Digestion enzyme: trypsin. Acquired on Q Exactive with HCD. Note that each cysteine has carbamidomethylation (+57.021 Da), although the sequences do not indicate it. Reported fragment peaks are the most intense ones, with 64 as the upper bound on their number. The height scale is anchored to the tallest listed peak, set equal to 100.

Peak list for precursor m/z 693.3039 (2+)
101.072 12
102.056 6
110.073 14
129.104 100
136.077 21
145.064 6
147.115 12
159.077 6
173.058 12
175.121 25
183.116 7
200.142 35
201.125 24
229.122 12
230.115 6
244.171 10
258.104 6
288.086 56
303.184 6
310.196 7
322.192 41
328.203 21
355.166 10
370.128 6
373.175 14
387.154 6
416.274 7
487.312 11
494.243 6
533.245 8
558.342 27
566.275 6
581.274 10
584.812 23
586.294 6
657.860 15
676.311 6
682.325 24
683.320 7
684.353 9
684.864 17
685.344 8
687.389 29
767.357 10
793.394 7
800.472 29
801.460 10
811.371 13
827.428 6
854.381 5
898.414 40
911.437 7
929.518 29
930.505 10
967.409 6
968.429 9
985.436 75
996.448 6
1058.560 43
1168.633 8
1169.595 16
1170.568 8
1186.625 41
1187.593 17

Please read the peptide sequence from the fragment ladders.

The precursor appears at m/z 693.3039 with charge 2+; its neutral mass is 1384.593 Da.

With water plus a proton (19.018) as the starting point, the y ladder from the C-terminus reads:
y1 175.121: +156.103 = R
y2 322.192: +147.071 = F
y4 494.243: +172.051 = possibly D + G (order not shown)
y5 581.274: +87.031 = S
y6 682.325: +101.051 = T
y7 811.371: +129.046 = E
y9 985.436: +174.065 = tentatively S + S
Delta mass, final y ion to intact peptide (MH+): 400.16 = a gap, left open

b series | from N-terminus | start H+ (1.007):
b2 173.058: +172.051 = possibly D + G (order not shown)
b3 288.086: +115.028 = D

Given the precursor mass, the b ion at 288.086 and the y ion at 985.436 break bonds that are 113.09 apart: L/I

Combined: [172.051]DL[174.065]ETS[172.051]FR. These steps give only the mass of each gap. L stands for leucine or isoleucine, which have the same mass.

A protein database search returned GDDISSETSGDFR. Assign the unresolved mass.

The gap of 172.051 is GD, calculated 172.048.
The gap of 174.065 is SS, calculated 174.064.
The gap of 172.051 is GD, calculated 172.048.
The peptide's calculated mass is 1384.574 Da.

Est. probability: 99%
Assigned peaks: {"immonium E": 102.056, "a2": 145.064, "b2": 173.058, "y1": 175.121, "b3": 288.086, "y2": 322.192, "y4": 494.243, "y5": 581.274, "y6": 682.325, "y7": 811.371, "y9": 985.436}